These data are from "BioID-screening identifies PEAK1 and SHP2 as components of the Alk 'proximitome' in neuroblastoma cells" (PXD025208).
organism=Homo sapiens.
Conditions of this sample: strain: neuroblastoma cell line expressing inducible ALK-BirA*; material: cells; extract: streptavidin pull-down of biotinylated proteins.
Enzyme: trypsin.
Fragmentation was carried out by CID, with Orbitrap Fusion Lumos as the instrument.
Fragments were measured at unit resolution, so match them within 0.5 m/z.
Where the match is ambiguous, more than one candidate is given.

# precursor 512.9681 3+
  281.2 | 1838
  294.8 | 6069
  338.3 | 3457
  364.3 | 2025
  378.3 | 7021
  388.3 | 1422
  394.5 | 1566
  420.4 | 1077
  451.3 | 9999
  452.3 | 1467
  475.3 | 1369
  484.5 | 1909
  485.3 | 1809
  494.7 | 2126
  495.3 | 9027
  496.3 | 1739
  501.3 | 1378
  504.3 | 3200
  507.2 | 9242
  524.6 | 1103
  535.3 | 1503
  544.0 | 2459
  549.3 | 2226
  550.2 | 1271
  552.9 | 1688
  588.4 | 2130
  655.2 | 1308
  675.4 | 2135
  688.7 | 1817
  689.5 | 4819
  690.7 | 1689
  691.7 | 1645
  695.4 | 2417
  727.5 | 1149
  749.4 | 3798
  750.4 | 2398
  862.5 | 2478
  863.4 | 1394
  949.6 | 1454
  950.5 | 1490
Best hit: [TMTpro]-EDSLLSHK[TMTpro]
Match probability: 95%
Lower-ranked matches: none
Chemical formula: C55[13C]14H115N13[15N]4O21 | Monoisotopic mass: 1535.8805 Da | Share of listed intensity explained: 49% | Cleavages seen: 5 of 7 | Protein match: Band 4.1-like protein 5 (EPB41L5, Q9HCM4) | Position in protein: 580-587 | Observed mass: 1535.882 Da | Stretches of unproven order: E1-D2, S3-L4
Fragment matches: 451.3 (y_1) | 507.2 (prec-H2O+++) | 294.8 (y_2++) | 749.4 (b_4) | 338.3 (y_3++) | 862.5 (b_5) | 544.0 (b_7++) | 750.4 (b_4 isotope) | 549.3 (b_2) | 675.4 (y_3) | 588.4 (y_2) | 494.7 (y_6++) | 452.3 (y_1 isotope) | 949.6 (b_6) | 863.4 (b_5 isotope) | 475.3 (b_6++)